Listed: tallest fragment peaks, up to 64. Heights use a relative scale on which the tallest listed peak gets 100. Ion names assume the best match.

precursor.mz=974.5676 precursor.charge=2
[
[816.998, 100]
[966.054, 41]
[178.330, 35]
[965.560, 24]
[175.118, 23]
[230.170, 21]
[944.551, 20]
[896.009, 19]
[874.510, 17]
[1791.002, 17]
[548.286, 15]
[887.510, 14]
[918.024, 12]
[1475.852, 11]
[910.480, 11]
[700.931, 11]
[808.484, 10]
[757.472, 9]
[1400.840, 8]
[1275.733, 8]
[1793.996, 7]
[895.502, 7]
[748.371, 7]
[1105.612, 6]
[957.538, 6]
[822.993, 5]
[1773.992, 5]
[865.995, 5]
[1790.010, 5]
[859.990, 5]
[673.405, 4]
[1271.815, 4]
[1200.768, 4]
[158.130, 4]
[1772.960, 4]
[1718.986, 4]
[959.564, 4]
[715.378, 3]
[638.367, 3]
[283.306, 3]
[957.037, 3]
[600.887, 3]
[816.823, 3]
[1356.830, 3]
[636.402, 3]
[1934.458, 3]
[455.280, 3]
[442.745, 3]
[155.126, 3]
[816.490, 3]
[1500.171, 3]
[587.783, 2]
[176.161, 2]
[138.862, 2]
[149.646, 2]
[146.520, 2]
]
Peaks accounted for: {"y1": 175.118, "intact tag": 230.170, "y4": 548.286, "b7^2": 600.887, "b8^2": 636.402, "y9^2": 638.367, "b4": 673.405, "b9^2": 700.931, "y6": 748.371, "b10^2": 757.472, "y10-NH3^2": 808.484, "y10^2": 816.998, "b11^2": 822.993, "y11-NH3^2": 865.995, "y11^2": 874.510, "b12^2": 887.510, "y12^2": 918.024, "p-H2O^2": 965.560, "p-NH3^2": 966.054, "y7": 1105.612, "b7": 1200.768, "b8": 1271.815, "y9": 1275.733, "b9": 1400.840, "b12": 1773.992}
Call: LSDK[TMT6plex]GLK[TMT6plex]AELMER (high)
Modifications: a TMT 6/10/11-plex tag on K4 and a TMT 6/10/11-plex tag on K7; Molecular formula: C79[13C]8H152N20[15N]2O25S; Theoretical neutral mass: 1947.1229 Da; Error: -1.1 ppm; Bonds covered: 11 of 12; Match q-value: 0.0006; Source protein: Heterogeneous nuclear ribonucleoprotein U (HNRNPU, Q00839); Species: Homo sapiens; Observed mass: 1947.121 Da; Order not shown by the fragments: G5-L6

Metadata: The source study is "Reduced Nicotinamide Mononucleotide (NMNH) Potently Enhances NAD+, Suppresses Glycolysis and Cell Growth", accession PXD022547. The sample originates from Homo sapiens. The proteins underwent trypsin digestion. Instrument = Orbitrap Fusion Lumos; fragmentation = HCD.